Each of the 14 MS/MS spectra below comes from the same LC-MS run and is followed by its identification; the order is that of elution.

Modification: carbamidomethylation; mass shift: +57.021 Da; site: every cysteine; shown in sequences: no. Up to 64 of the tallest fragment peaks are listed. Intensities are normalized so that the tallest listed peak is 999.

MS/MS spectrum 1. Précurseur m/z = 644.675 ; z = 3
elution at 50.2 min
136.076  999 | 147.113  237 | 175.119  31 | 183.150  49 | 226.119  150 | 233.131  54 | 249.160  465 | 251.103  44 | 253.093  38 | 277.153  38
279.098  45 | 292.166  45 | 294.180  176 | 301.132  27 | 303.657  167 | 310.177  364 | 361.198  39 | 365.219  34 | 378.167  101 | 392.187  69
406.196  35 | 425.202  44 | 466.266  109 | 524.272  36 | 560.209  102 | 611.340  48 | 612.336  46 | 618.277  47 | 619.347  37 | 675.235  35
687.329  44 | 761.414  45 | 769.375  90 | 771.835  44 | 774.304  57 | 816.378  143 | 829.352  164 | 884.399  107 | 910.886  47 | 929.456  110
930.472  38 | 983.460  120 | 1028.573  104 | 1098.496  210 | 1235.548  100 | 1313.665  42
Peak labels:
147.11 → y1 +K
310.18 → y2 +Y
425.20 → y3 +D
524.27 → y4 +V
687.33 → y5 +Y
816.38 → y6 +E
929.46 → y7 +I
1313.67 → y11
619.35 → b5
761.41 → b7 +AA
292.17 → y2-H2O
249.16 → internal YI-CO
251.10 → internal DY-CO
277.15 → internal YI
279.10 → internal DY
378.17 → internal VDY
406.20 → internal IEY
136.08 → imm Y
What it could be: {"KVDYIAANKIEYVDYK": "99%"}
Modifications: none; Calculated monoisotopic mass: 1931.0040 Da; Cleavages seen: 9 of 15

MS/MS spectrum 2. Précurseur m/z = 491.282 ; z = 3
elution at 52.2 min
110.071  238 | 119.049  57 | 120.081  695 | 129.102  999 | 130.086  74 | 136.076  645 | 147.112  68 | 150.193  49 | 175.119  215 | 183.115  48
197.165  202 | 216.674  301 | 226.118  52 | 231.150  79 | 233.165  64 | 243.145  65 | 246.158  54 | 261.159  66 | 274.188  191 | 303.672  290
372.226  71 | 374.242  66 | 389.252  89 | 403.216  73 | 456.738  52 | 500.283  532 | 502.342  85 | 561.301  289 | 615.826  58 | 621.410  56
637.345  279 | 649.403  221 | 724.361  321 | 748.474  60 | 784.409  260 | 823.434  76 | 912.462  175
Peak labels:
147.11 → y1 +K
561.30 → y5
724.36 → y6 +Y
823.43 → y7 +V
389.25 → b3 +KFL
502.34 → b4 +I
649.40 → b5 +F
748.47 → b6 +V
129.10 → y1-H2O
130.09 → y1-NH3
403.22 → y7-H2O²⁺
372.23 → b3-NH3
621.41 → a5
374.24 → internal FLI
120.08 → imm F
136.08 → imm Y
What it could be: {"KFLIFVYGDNKK": "99%"}
Modifications: none; Calculated monoisotopic mass: 1470.8235 Da; Cleavages seen: 6 of 11

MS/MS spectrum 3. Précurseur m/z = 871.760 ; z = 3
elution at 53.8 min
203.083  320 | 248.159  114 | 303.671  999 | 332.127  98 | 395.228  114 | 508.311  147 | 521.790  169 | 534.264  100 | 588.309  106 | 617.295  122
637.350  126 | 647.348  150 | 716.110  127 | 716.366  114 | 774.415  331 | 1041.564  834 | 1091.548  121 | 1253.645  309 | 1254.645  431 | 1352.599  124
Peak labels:
248.16 → y2 +TK
395.23 → y3 +F
508.31 → y4 +I
637.35 → y5 +E
774.42 → y6 +H
1041.56 → y9 +PAV
1253.65 → y11 +PD
203.08 → b2 +MA
332.13 → b3 +E
617.30 → b6 +TAL
534.26 → internal PAVHE
647.35 → internal PAVHEI
1254.65 → y11 isotope
What it could be: {"MAETALKEHGYEPDPAVHEIFTK": "90%"}
Modifications: none; Calculated monoisotopic mass: 2612.2581 Da; Cleavages seen: 10 of 22

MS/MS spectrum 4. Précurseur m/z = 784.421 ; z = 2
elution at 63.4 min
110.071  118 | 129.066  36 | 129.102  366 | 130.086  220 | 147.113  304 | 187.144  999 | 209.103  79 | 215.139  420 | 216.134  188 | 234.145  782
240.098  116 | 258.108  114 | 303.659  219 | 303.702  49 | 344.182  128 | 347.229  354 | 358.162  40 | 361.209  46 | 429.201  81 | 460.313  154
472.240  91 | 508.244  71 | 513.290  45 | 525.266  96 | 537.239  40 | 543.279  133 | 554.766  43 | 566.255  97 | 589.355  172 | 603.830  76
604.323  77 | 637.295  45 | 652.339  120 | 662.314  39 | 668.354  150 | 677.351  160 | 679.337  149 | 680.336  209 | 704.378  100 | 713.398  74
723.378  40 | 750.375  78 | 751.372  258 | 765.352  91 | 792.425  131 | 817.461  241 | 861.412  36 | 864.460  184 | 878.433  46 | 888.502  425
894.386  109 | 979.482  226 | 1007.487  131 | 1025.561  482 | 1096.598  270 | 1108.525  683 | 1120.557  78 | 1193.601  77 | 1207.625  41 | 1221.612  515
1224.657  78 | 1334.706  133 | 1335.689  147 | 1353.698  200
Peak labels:
147.11 → y1 +K
234.15 → y2 +S
347.23 → y3 +L
460.31 → y4 +I
589.36 → y5 +E
704.38 → y6 +D
817.46 → y7 +L
888.50 → y8 +A
1025.56 → y9 +H
1096.60 → y10 +A
1224.66 → y11 +Q
1353.70 → y12 +E
677.35 → y12²⁺
215.14 → b2 +TI
344.18 → b3 +E
472.24 → b4 +Q
543.28 → b5 +A
680.34 → b6 +H
751.37 → b7 +A
864.46 → b8 +L
979.48 → b9 +D
1108.53 → b10 +E
554.77 → b10²⁺
1221.61 → b11 +I
129.10 → y1-H2O
130.09 → y1-NH3
216.13 → y2-H2O
1207.63 → y11-NH3
603.83 → y11-H2O²⁺
604.32 → y11-NH3²⁺
1335.69 → y12-H2O
668.35 → y12-H2O²⁺
525.27 → b5-H2O
187.14 → a2
652.34 → a6
723.38 → a7
209.10 → internal AH
240.10 → internal EQ-H2O
258.11 → internal EQ
358.16 → internal LDE
110.07 → imm H
What it could be: {"TIEQAHALDEILSK": "99%"}
Modifications: none; Calculated monoisotopic mass: 1566.8253 Da; Cleavages seen: 12 of 13

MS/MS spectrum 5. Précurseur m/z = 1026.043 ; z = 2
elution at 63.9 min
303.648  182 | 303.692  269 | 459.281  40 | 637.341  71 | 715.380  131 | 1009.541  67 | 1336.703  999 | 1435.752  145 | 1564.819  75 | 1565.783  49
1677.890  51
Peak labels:
637.34 → y5
1009.54 → y9
1336.70 → y12 +PMV
1564.82 → y14 +EV
1677.89 → y15 +I
715.38 → b6
What it could be: {"KNMIEVPMVGTTIPHEVR": "90%"}
Modifications: none; Calculated monoisotopic mass: 2050.0704 Da; Cleavages seen: 5 of 17

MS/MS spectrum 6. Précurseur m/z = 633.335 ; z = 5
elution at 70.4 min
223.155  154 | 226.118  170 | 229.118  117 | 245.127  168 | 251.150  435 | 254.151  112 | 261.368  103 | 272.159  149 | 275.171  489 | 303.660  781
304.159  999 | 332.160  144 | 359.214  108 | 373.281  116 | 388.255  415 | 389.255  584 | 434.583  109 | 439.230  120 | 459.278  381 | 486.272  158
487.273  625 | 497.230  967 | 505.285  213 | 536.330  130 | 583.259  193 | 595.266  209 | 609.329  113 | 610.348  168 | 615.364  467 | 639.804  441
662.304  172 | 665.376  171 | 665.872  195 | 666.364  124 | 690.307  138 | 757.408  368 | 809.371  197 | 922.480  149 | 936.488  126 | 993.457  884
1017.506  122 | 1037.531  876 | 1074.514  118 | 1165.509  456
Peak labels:
304.16 → y2 +ER
662.30 → y5 +KDD
809.37 → y6 +F
993.46 → y8 +PS
497.23 → y8²⁺
1165.51 → y10 +GD
583.26 → y10²⁺
639.80 → y11²⁺ +I
251.15 → b2 +HL
757.41 → b7
665.38 → b12²⁺
223.16 → a2
254.15 → internal TGL-H2O
272.16 → internal TGL
332.16 → internal PYA
690.31 → internal PSFKDD
665.87 → b12²⁺ isotope
What it could be: {"HLQLAGHKPYALVGGATGLIGDPSFKDDER": "90%"}
Modifications: none; Calculated monoisotopic mass: 3161.6258 Da; Cleavages seen: 9 of 29

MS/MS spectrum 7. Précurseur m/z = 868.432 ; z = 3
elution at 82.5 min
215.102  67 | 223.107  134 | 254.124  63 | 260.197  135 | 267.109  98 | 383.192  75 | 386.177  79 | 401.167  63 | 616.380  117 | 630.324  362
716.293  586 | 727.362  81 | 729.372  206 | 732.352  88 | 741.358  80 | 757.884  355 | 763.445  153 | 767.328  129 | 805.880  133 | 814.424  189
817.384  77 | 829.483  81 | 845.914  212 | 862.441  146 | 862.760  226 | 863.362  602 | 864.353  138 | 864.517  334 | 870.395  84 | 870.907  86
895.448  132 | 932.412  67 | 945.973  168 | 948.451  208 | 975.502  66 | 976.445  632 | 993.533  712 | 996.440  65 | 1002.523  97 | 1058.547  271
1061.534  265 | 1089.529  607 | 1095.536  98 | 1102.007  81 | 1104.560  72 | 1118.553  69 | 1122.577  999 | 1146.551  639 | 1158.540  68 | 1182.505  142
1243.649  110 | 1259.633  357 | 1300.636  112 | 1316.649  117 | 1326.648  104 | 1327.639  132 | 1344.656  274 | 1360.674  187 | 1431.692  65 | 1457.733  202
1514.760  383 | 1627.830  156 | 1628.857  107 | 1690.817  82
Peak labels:
616.38 → y5
763.45 → y6 +F
993.53 → y8 +ET
1122.58 → y9 +E
1259.63 → y10 +H
630.32 → y10²⁺
1360.67 → y11 +T
1457.73 → y12 +P
729.37 → y12²⁺
1514.76 → y13 +G
757.88 → y13²⁺
1627.83 → y14 +L
814.42 → y14²⁺
386.18 → b3 +NRD
716.29 → b6 +QSD
863.36 → b7 +F
976.45 → b8 +I
1089.53 → b9 +L
1146.55 → b10 +G
1344.66 → b12 +PT
741.36 → b13²⁺ +H
805.88 → b14²⁺ +E
870.40 → b15²⁺ +E
1102.01 → b19²⁺
1158.54 → b20²⁺ +L
1104.56 → y9-H2O
254.12 → b2-NH3
1326.65 → b12-H2O
732.35 → b13-H2O²⁺
948.45 → a8
1061.53 → a9
1118.55 → a10
1316.65 → a12
862.76 → prec-NH3³⁺
267.11 → internal HE
What it could be: {"NRDQSDFILGPTHEETFTNLIR": "99%"}
Modifications: none; Calculated monoisotopic mass: 2602.2776 Da; Cleavages seen: 15 of 21

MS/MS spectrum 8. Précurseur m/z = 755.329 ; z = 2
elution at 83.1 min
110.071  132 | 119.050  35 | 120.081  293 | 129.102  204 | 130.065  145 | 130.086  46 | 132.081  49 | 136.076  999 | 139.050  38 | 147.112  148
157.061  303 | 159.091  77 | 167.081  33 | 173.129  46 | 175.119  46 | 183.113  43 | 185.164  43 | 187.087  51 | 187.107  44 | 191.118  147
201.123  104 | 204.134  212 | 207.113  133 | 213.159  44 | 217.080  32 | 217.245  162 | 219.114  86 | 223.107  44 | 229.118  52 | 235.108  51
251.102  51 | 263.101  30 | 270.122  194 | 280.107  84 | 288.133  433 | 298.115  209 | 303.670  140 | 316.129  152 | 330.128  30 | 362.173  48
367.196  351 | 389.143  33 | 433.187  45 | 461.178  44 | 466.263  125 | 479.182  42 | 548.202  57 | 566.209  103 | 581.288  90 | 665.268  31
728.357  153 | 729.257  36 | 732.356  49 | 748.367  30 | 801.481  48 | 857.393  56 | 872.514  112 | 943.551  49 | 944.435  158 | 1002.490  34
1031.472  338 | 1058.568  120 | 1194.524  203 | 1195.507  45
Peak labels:
147.11 → y1 +K
204.13 → y2 +G
367.20 → y3 +Y
466.26 → y4 +V
581.29 → y5 +D
728.36 → y6 +F
857.39 → y7 +E
944.44 → y8 +S
1031.47 → y9 +S
1194.52 → y10 +Y
316.13 → b2 +EW
129.10 → y1-H2O
130.09 → y1-NH3
187.11 → y2-NH3
298.12 → b2-H2O
461.18 → b3-H2O
288.13 → a2
217.08 → internal SE
223.11 → internal YS-CO
235.11 → internal FD-CO
251.10 → internal YS
263.10 → internal FD
362.17 → internal FDV
120.08 → imm F
136.08 → imm Y
159.09 → imm W
What it could be: {"EWYSSEFDVYGK": "99%"}
Modifications: none; Calculated monoisotopic mass: 1508.6460 Da; Cleavages seen: 10 of 11

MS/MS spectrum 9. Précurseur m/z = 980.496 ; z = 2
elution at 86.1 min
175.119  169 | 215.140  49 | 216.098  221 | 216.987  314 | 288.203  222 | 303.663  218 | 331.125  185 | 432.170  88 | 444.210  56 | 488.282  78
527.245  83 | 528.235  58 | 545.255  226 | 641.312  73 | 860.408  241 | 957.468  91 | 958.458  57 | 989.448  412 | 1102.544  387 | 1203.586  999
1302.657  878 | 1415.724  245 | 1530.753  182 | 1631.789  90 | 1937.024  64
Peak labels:
175.12 → y1 +R
288.20 → y2 +L
488.28 → y4 +AE
860.41 → y7 +NEE
989.45 → y8 +E
1102.54 → y9 +L
1203.59 → y10 +T
1302.66 → y11 +V
1415.72 → y12 +I
1530.75 → y13 +D
1631.79 → y14 +T
215.14 → b2 +LT
545.26 → b5 +NTD
527.25 → b5-H2O
528.24 → b5-NH3
641.31 → b6-NH3
216.10 → internal TN
331.13 → internal NTD
432.17 → internal TNTD
444.21 → internal NTDI
What it could be: {"LTNTDIVTLENEEAELR": "99%"}
Modifications: none; Calculated monoisotopic mass: 1958.9797 Da; Cleavages seen: 12 of 16

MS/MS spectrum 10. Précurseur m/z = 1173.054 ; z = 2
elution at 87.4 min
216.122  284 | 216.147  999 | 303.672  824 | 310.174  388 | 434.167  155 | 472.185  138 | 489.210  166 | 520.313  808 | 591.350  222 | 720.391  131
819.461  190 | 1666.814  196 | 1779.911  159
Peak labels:
310.17 → y2 +YK
520.31 → y4 +PI
591.35 → y5 +A
720.39 → y6 +E
819.46 → y7 +V
434.17 → b4
What it could be: {"FDNGM(ox)ICATENSAVVEAPIYK": "90%"}
Modifications: oxidation on M5; Calculated monoisotopic mass: 2344.0715 Da; Cleavages seen: 6 of 20

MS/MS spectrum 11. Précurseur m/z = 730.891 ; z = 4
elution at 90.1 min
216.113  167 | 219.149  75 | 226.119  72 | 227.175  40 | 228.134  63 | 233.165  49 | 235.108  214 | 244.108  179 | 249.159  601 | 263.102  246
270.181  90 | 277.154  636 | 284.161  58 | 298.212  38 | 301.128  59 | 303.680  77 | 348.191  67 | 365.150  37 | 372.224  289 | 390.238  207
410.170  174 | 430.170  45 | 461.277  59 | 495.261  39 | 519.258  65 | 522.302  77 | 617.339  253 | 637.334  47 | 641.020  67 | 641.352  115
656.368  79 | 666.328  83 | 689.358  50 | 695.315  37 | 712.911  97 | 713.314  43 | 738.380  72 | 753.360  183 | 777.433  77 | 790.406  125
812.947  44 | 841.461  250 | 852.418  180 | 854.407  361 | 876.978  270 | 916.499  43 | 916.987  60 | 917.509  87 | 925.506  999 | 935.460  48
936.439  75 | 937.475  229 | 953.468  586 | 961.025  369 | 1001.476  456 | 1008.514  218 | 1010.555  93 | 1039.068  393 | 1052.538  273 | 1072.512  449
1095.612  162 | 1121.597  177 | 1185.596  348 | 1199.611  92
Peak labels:
656.37 → y11²⁺
712.91 → y12²⁺ +I
777.43 → y13²⁺ +E
812.95 → y14²⁺ +A
841.46 → y15²⁺ +G
876.98 → y16²⁺ +A
925.51 → y17²⁺ +P
617.34 → y17³⁺
961.03 → y18²⁺ +A
641.02 → y18³⁺
1010.56 → y19²⁺ +V
1039.07 → y20²⁺ +G
1095.61 → y21²⁺ +I
244.11 → b2 +GW
301.13 → b3 +G
430.17 → b4 +E
916.50 → y17-H2O²⁺
916.99 → y17-NH3²⁺
216.11 → a2
226.12 → internal PAG
228.13 → internal GVA
270.18 → internal IGV
641.35 → y18³⁺ isotope
What it could be: {"GWGESTIIGVAPAGAEIHTRPFQLVTGR": "99%"}
Modifications: none; Calculated monoisotopic mass: 2919.5355 Da; Cleavages seen: 14 of 27

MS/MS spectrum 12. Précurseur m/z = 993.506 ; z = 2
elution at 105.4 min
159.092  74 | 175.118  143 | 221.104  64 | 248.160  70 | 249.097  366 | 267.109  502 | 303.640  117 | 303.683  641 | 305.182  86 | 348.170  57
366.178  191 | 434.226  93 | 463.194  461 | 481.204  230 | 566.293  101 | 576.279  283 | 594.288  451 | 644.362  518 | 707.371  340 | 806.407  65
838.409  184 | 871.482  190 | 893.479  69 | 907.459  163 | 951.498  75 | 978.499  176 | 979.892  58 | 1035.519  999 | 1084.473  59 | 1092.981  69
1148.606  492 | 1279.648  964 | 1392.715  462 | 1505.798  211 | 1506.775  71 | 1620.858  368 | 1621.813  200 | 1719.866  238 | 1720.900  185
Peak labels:
175.12 → y1 +R
806.41 → y7
907.46 → y8 +T
978.50 → y9 +A
1035.52 → y10 +G
1148.61 → y11 +L
1279.65 → y12 +M
1392.72 → y13 +I
1505.80 → y14 +L
1620.86 → y15 +D
267.11 → b2 +EH
366.18 → b3 +V
481.20 → b4 +D
594.29 → b5 +L
707.37 → b6 +I
838.41 → b7 +M
951.50 → b8 +L
566.29 → y11-NH3²⁺
249.10 → b2-H2O
348.17 → b3-H2O
463.19 → b4-H2O
576.28 → b5-H2O
What it could be: {"EHVDLIMLGATGLNAFER": "99%"}
Modifications: none; Calculated monoisotopic mass: 1985.0040 Da; Cleavages seen: 11 of 17

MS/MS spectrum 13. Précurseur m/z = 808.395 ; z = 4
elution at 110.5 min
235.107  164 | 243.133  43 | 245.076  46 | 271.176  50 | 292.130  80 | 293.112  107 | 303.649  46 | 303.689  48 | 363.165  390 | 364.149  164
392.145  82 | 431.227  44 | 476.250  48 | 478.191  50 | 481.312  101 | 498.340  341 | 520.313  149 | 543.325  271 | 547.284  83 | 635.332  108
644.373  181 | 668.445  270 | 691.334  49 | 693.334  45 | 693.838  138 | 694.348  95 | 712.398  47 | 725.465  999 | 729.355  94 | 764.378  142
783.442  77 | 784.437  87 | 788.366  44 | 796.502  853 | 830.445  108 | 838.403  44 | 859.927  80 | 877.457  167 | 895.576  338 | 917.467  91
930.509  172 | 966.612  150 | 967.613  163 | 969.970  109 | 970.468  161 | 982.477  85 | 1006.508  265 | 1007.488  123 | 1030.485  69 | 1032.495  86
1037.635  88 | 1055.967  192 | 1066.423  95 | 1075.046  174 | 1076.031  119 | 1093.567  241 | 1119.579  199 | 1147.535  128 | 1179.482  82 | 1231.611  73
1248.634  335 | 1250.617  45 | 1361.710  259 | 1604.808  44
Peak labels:
520.31 → y5
635.33 → y6 +D
764.38 → y7 +E
877.46 → y8 +L
1006.51 → y9 +E
1119.58 → y10 +I
1248.63 → y11 +E
1361.71 → y12 +I
1604.81 → y14 +GW
859.93 → y15²⁺ +N
969.97 → y17²⁺ +GY
1075.05 → y19²⁺ +PI
235.11 → b2 +AY
363.17 → b3 +Q
476.25 → b4 +I
691.33 → b6 +SQ
838.40 → b7 +F
1231.61 → y11-NH3
392.15 → internal FDE
431.23 → internal PIGY
478.19 → internal SQFD
970.47 → y17²⁺ isotope
What it could be: {"AYQISQFDEPIGYNGWIEIELEDGSTKK": "99%"}
Modifications: none; Calculated monoisotopic mass: 3229.5455 Da; Cleavages seen: 17 of 27
Probably mixed in: LAQDKGVAFYYEAAVAGGIPILR [z=3] - y4 498.34, y6 668.45, b7 712.40, y7 725.47, y8 796.50, y10 966.61, b10 1093.57

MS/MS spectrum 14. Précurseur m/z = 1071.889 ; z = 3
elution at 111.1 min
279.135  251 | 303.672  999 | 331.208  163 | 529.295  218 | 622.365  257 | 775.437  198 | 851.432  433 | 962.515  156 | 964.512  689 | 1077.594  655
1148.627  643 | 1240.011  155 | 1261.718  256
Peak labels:
331.21 → y3 +GVR
622.37 → y5 +KY
851.43 → y7 +ND
964.51 → y8 +L
1077.59 → y9 +I
1148.63 → y10 +A
1261.72 → y11 +L
529.30 → b5
775.44 → b7 +VF
What it could be: {"SAIKEVFWIYQDQTNELAILNDKYGVR": "90%"}
Modifications: none; Calculated monoisotopic mass: 3212.6506 Da; Cleavages seen: 9 of 26

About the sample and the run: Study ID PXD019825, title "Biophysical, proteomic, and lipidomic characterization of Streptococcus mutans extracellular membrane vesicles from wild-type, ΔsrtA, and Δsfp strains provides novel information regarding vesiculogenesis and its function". Species: Streptococcus mutans serotype C. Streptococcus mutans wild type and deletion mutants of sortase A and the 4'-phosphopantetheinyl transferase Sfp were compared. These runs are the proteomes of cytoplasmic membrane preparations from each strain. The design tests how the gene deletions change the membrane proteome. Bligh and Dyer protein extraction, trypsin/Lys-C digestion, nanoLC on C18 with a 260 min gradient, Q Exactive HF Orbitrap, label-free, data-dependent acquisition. Experimental condition: material: cytoplasmic membrane; medium: Terleckyj defined medium; genotype: wild type. The peptides result from digestion with trypsin. MS used: Q Exactive HF.